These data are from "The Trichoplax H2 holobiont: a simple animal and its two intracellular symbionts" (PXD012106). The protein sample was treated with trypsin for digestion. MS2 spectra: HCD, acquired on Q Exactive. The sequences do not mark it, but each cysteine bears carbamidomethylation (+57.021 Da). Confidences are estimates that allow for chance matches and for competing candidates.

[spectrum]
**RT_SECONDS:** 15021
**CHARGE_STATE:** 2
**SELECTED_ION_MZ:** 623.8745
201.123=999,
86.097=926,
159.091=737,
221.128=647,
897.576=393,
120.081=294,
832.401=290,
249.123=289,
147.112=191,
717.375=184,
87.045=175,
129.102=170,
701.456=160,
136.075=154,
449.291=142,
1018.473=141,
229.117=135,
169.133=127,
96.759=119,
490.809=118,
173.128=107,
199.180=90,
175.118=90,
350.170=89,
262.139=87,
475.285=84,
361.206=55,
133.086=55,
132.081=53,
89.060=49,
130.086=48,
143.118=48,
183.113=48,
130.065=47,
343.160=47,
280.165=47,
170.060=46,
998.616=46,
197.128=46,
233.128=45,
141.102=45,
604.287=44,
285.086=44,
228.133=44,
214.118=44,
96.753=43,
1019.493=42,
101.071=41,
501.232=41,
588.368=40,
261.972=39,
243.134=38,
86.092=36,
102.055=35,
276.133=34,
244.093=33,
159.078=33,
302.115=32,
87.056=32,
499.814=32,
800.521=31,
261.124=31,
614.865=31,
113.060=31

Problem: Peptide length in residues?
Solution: It has 12 residues.

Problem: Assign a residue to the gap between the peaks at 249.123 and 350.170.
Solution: Subtraction gives 101.047, which matches the residue mass of threonine (T) (101.048).

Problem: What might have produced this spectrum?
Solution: TFTPVLLGSALK
Assignment confidence: 99%
Also possible: none

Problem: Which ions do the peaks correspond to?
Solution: y1 147.11, y5 475.29, y6 588.37, y7 701.46, y8 800.52, y9 897.58, y9²⁺ 449.29, y10 998.62, y10²⁺ 499.81, b2 249.12, b3 350.17, y1-H2O 129.10, y1-NH3 130.09, y10-H2O²⁺ 490.81, a2 221.13, parent-H2O²⁺ 614.87, internal-PV-CO 169.13, internal-PV 197.13, immonium L/I 86.10, immonium F 120.08

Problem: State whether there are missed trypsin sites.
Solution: No site was missed.

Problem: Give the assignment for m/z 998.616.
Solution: Assignment for m/z 998.616: y10, i.e. the last 10 residues (TPVLLGSALK), charge 1+.

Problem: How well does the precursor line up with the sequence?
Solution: A theoretical m/z of 623.8739 puts the error at +0.9 ppm.

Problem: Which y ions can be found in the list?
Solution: y1, y5, y6, y7, y8, y9 and y10.